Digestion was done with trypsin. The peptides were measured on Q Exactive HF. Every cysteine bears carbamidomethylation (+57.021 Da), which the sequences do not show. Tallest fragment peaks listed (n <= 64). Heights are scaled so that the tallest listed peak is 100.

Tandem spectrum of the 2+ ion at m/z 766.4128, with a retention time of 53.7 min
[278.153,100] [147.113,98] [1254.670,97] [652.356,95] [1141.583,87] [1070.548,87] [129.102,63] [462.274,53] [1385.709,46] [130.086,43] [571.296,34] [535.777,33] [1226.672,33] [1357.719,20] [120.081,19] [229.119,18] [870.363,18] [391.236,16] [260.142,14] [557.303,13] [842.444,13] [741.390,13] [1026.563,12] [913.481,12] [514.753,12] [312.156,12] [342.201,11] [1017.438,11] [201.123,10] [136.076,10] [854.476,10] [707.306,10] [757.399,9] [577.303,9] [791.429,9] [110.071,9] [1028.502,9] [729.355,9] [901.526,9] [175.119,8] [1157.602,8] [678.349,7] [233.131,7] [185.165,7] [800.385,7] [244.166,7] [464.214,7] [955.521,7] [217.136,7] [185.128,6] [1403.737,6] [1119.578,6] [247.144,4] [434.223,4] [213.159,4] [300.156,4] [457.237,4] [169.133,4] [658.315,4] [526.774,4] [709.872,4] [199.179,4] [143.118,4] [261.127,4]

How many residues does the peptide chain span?
Residues: 14.

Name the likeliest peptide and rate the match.
  LDLAGRDLTDALMK 99%

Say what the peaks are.
129.102 (y1-H2O), 130.086 (y1-NH3), 147.113 (y1), 185.128 (LA internal), 201.123 (a2), 229.119 (b2), 260.142 (y2-H2O), 261.127 (y2-NH3), 278.153 (y2), 300.156 (DLA internal), 342.201 (b3), 391.236 (y3), 462.274 (y4), 526.774 (b10-H2O^2), 535.777 (b10^2), 571.296 (b11^2), 577.303 (y5), 652.356 (y12^2), 678.349 (y6), 709.872 (y13^2), 741.390 (b7), 757.399 (p-H2O^2), 791.429 (y7), 854.476 (b8), 955.521 (b9), 1070.548 (b10), 1119.578 (y10), 1141.583 (b11), 1226.672 (a12), 1254.670 (b12), 1357.719 (a13), 1385.709 (b13)

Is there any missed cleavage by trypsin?
Missed cleavage count: 1; located after R6.

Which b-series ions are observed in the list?
b2, b3, b7, b8, b9, b10, b11, b12 and b13.

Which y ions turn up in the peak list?
y1, y2, y3, y4, y5, y6, y7, y10, y12 and y13.